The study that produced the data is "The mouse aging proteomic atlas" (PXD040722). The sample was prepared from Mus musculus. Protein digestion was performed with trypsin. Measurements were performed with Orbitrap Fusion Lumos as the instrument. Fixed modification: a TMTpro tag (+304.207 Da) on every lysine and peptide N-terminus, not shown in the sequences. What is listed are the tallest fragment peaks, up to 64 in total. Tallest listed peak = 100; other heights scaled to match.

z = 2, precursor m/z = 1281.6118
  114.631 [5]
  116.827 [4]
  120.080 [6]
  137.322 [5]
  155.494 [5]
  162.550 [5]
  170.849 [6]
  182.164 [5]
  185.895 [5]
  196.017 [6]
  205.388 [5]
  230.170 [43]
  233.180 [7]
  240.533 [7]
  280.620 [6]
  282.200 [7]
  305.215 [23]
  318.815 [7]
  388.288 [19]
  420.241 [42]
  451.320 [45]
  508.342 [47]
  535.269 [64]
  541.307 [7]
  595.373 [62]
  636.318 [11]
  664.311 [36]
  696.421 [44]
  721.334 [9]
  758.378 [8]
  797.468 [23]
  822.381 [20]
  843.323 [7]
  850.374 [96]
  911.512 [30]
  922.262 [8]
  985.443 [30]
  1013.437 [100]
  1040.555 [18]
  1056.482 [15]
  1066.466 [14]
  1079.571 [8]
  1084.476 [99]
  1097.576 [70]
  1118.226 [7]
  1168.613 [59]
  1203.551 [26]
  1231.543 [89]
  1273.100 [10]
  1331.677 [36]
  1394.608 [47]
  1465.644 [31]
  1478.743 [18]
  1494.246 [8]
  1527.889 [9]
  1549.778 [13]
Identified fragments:
b_6 1013.437
b_7 1084.476
b_5 850.374
b_8 1231.543
y_8 1097.576
b_2 535.269
y_3 595.373
y_9 1168.613
b_9 1394.608
y_2 508.342
y_1 451.320
y_4 696.421
b_1 420.241
y_10 1331.677
b_3 664.311
b_10 1465.644
a_6 985.443
y_6 911.512
a_8 1203.551
y_5 797.468
whole tag 305.215
a_5 822.381
y_7 1040.555
y_11 1478.743
a_7 1056.482
b_7-H2O 1066.466
y_12 1549.778
a_3 636.318
prec-NH3²⁺ 1273.100
b_4 721.334
y_8-H2O 1079.571
imm. F 120.080
Best match: DDEGEYAFYAGENTTSGK, confident, 99%
Theoretical neutral mass: 2561.2055 Da | Matched intensity: 86% | Cleavages seen: 17 of 17 | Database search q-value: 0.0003 | From protein: Titin (Ttn, A2ASS6) | Taxon: Mus musculus | Order not fixed by the main ion series: none